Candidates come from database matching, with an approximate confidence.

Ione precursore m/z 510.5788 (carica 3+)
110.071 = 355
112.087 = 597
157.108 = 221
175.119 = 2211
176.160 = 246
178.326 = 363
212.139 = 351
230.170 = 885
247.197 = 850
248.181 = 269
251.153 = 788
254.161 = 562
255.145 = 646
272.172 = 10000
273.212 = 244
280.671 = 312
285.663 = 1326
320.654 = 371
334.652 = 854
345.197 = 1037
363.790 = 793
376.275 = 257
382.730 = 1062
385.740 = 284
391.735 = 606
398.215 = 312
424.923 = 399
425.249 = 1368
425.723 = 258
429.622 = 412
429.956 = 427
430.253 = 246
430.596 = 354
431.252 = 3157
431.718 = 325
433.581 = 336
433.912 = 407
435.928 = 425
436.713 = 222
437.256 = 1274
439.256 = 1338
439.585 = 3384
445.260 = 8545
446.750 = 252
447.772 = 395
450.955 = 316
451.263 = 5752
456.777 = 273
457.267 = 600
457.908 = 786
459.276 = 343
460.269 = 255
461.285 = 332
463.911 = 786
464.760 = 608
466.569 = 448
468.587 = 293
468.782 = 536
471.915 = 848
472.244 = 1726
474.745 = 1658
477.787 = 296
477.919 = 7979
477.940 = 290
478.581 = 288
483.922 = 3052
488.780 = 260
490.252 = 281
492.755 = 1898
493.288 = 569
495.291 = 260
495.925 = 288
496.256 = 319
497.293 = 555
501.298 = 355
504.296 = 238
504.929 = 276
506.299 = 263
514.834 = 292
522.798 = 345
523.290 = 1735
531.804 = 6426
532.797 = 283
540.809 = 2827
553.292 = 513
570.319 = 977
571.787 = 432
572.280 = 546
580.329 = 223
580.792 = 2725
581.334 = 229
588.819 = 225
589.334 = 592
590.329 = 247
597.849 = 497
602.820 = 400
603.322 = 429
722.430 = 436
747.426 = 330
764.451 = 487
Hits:
* (tmt)-DRS(ph)PIRGS(ph)PR: 99%
Modifications: a TMT 6/10/11-plex tag on the N-terminus, phosphorylation on S3 and phosphorylation on S8
Theoretical neutral mass: 1528.7115 Da
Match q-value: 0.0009
Source protein: Nuclear receptor coactivator 5 (Ncoa5, Q91W39)
Position in protein: 27-36
Taxon: Mus musculus
Observed mass: 1528.715 Da
Fragment assignments:
y1 175.119
y2 272.172
y7^2 431.718
b1 345.197
b2 501.298
b2^2 251.153
b3^2 334.652
y1-H2O 157.108
y2-H2O 254.161
y2-NH3 255.145
y4-H3PO4 398.215
y7-H3PO4 764.451
y7-H3PO4^2 382.730
b3-H3PO4 570.319
b3-H3PO4^2 285.663
b6-H3PO4^2 468.782
b7-H3PO4^2 497.293
b8-H3PO4^2 580.792
precursor-H3PO4^3 477.919
immonium R-NH3 112.087
cleaved tag 230.170

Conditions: Sample from Mus musculus. Recorded for this sample: strain: C57BL/6J; material: quadriceps muscle; extract: TiO2 phosphopeptide enrichment (acetyl-lysine flow-through); sex: male; mixed groups: young, aged, aged + Corylin, pooled reference. The peptides result from digestion with trypsin. The mass spectrometer used for acquisition was Orbitrap Fusion Lumos.